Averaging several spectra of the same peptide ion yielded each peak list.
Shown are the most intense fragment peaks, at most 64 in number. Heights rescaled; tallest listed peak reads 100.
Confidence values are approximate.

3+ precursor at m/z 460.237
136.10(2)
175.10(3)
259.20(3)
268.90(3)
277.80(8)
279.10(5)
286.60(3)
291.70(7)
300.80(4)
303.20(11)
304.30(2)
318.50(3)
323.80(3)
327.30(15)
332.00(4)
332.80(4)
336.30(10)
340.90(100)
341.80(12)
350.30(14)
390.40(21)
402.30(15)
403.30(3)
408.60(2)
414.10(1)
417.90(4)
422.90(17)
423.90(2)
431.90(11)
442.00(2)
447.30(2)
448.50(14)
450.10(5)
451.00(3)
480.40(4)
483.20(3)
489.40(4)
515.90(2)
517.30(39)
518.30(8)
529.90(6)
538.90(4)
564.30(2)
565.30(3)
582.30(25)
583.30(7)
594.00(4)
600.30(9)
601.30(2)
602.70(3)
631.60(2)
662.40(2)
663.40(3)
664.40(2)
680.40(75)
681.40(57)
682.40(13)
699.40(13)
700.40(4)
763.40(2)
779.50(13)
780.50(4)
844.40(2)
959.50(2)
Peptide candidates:
1. EKNEVVYDVQR (0.99)
Calculated mass: 1377.6888 Da
Intensity explained: 66%
From protein: Kappa-casein (Csn3, P04468)
Protein positions: 32-42
Protein's organism: Rattus norvegicus
Residues whose order the peaks leave open: E1-V5
Assignments: 175.10: y1+ | 303.20: y2+ | 402.30: y3+ | 517.30: y4+ | 259.20: y4++ | 680.40: y5+ | 340.90: y5++ | 779.50: y6+ | 390.40: y6++ | 600.30: b5+ | 300.80: b5++ | 699.40: b6+ | 350.30: b6++ | 431.90: b7++ | 489.40: b8++ | 538.90: b9++ | 483.20: b4-H2O+ | 582.30: b5-H2O+ | 291.70: b5-H2O++ | 844.40: b7-H2O+ | 422.90: b7-H2O++ | 959.50: b8-H2O+ | 136.10: immonium Y | 403.30: y3+ isotope | 518.30: y4+ isotope | 601.30: b5+ isotope | 700.40: b6+ isotope | 780.50: y6+ isotope

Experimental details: Source species: Rattus norvegicus. Fragmentation used: CID. Fragment masses are of low resolution, good to about 0.5 m/z.